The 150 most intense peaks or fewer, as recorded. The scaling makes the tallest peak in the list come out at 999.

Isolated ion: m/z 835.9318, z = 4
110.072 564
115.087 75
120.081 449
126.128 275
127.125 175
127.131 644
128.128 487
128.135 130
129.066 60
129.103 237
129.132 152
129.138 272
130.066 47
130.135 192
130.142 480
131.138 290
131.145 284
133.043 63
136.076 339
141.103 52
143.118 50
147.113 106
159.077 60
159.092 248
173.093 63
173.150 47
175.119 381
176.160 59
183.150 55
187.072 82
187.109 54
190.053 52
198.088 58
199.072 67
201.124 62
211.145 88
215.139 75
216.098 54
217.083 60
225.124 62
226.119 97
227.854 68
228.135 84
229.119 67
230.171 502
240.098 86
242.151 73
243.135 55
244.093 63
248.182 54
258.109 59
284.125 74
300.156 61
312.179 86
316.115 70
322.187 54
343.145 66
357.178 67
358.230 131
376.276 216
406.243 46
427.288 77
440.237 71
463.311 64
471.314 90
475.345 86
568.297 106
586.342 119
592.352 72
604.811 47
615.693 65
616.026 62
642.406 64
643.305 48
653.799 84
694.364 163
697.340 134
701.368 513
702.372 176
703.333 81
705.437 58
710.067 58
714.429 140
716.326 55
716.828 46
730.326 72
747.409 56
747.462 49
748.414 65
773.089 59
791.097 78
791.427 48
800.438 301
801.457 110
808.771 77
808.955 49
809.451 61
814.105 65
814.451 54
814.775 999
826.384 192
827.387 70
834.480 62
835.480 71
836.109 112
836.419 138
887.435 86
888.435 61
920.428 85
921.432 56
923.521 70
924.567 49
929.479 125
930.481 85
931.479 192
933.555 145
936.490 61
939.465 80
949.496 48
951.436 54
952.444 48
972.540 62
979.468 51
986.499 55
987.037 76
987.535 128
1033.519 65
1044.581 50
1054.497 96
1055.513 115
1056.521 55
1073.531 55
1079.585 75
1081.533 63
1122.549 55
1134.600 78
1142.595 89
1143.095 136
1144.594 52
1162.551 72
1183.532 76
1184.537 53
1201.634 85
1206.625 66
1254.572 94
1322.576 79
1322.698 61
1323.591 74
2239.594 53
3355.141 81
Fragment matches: 175.119 [y(1)], 312.179 [y(2)], 440.237 [y(3)], 568.297 [y(4)], 697.340 [y(5)], 826.384 [y(6)], 939.465 [y(7)], 1054.497 [y(8)], 1183.532 [y(9)], 1254.572 [y(10)], 1134.600 [y(17) 2+], 1206.625 [y(19) 2+], 358.230 [b(1)], 471.314 [b(2)], 586.342 [b(3)], 701.368 [b(4)], 800.438 [b(5)], 929.479 [b(6)], 986.499 [b(7)], 1073.531 [b(8)], 808.955 [b(11) 2+], 987.535 [b(14) 2+], 1079.585 [b(16) 2+], 1201.634 [b(18) 2+], 1322.698 [b(20) 2+], 1055.513 [b(8)-H2O], 316.115 [int(AED)], 110.072 [imm. H], 230.171 [tag ion], 126.128 [tag reporter], 127.125 [tag reporter], 127.131 [tag reporter], 128.128 [tag reporter], 128.135 [tag reporter], 129.132 [tag reporter], 129.138 [tag reporter], 130.135 [tag reporter], 130.142 [tag reporter], 131.138 [tag reporter], 131.145 [tag reporter], 702.372 [b(4) 13C], 809.451 [b(11) 2+ 13C], 827.387 [y(6) 13C], 930.481 [b(6) 13C], 1056.521 [b(8)-H2O 13C], 1184.537 [y(9) 13C]
Interpretation: (tmt)-QLDDVEGSVSK(tmt)LN(deam)ELAEDIEEQQHR
Chance of being right: 55%
Other candidates: (tmt)-QLDDVEGSVSK(tmt)LNELAEDIEEQQHR at M+1 (30%); another sequence or form (15%)
Observed mass: 3339.698 Da

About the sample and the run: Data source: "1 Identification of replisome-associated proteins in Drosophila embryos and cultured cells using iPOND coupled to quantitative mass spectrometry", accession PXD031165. The sample was obtained from Drosophila melanogaster. Sample details: extract: iPOND streptavidin pull-down of EdU-labelled nascent chromatin; multiplexed conditions: EdU pulse and thymidine chase replicates. Protease: trypsin. Precursors were fragmented using HCD.